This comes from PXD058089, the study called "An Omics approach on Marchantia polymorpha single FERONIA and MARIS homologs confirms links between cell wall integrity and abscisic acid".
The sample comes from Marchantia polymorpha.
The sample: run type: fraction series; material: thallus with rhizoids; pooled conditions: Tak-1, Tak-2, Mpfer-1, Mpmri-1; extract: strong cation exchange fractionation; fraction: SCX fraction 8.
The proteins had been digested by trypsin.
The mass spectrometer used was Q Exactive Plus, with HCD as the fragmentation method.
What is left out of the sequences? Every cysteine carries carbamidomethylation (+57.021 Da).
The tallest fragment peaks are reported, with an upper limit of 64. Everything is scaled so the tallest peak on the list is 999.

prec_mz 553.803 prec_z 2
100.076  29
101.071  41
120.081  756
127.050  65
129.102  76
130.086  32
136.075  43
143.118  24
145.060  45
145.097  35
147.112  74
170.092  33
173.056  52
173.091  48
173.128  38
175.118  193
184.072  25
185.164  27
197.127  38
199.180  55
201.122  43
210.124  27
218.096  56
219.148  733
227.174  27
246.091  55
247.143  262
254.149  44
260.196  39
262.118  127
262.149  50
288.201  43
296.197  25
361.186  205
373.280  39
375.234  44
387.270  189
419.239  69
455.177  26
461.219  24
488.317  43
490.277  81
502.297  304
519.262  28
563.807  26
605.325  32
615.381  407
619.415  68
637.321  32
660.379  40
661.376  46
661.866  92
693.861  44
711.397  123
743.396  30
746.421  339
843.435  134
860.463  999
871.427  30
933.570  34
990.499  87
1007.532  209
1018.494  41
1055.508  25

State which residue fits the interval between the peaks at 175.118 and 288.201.
Taking the difference yields 113.083, in agreement with leucine or isoleucine (L/I), residue mass 113.084.

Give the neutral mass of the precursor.
The m/z less the proton mass (1.00728), all multiplied by 2, is 1105.591 Da.

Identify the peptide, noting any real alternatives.
VFNMIDVLR, 99%

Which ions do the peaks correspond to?
120.081  F immonium
175.118  y1
218.096  internal NM-CO
219.148  a2
246.091  internal NM
247.143  b2
262.118  internal FN
288.201  y2
361.186  b3
387.270  y3
502.297  y4
615.381  y5
746.421  y6
843.435  y7-NH3
860.463  y7
990.499  y8-NH3
1007.532  y8